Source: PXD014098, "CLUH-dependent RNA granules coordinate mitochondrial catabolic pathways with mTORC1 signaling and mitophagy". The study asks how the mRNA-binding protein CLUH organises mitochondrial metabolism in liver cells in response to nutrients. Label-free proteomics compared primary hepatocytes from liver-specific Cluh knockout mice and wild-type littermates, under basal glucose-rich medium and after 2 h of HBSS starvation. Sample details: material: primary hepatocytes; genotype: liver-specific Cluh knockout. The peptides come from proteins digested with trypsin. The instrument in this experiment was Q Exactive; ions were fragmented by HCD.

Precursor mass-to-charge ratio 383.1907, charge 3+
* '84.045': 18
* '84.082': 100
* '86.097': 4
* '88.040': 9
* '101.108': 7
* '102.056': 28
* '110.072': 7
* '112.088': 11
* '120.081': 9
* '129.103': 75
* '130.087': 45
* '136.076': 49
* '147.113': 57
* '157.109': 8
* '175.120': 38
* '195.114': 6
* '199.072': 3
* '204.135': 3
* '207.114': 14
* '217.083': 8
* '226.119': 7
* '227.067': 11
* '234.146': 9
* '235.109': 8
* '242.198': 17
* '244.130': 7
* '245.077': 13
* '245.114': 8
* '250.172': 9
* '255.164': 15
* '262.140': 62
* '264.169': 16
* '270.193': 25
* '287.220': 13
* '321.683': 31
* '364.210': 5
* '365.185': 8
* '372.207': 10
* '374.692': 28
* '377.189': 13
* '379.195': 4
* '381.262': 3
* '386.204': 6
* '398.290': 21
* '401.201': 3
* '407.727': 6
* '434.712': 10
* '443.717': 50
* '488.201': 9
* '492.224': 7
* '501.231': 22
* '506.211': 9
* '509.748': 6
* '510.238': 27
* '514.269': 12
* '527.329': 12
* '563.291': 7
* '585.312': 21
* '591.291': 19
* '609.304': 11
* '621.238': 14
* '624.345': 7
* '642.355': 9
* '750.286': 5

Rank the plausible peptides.
RIKEDEDDK
Estimated confidence: 99%

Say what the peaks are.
{"imm(K-NH3)": 84.082, "y1-H2O": 129.103, "y2": 262.140, "y1": 147.113, "b7++": 443.717, "y1-NH3": 130.087, "b5++": 321.683, "imm(E)": 102.056, "b2": 270.193, "b8++": 501.231, "b3": 398.290, "imm(E-H2O)": 84.045, "a2": 242.198, "b4++": 264.169, "b4-H2O++": 255.164, "y5": 621.238, "parent-H2O+++": 377.189, "ED internal": 245.077, "b4": 527.329, "imm(R-NH3)": 112.088, "ED-H2O internal": 227.067, "b7-H2O++": 434.712, "y4": 506.211, "y4-H2O": 488.201, "b5": 642.355, "imm(D)": 88.040, "ED-CO internal": 217.083, "y2-NH3": 245.114, "b5-H2O": 624.345, "imm(K)": 101.108, "b8-H2O++": 492.224, "y2-H2O": 244.130, "b6++": 386.204, "y6": 750.286, "imm(L/I)": 86.097, "b3-NH3": 381.262}

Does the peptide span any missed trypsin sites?
missed=2; after R1 and K3.

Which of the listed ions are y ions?
y1, y2, y4, y5 and y6.

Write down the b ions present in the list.
b2, b3, b4, b5, b6, b7 and b8.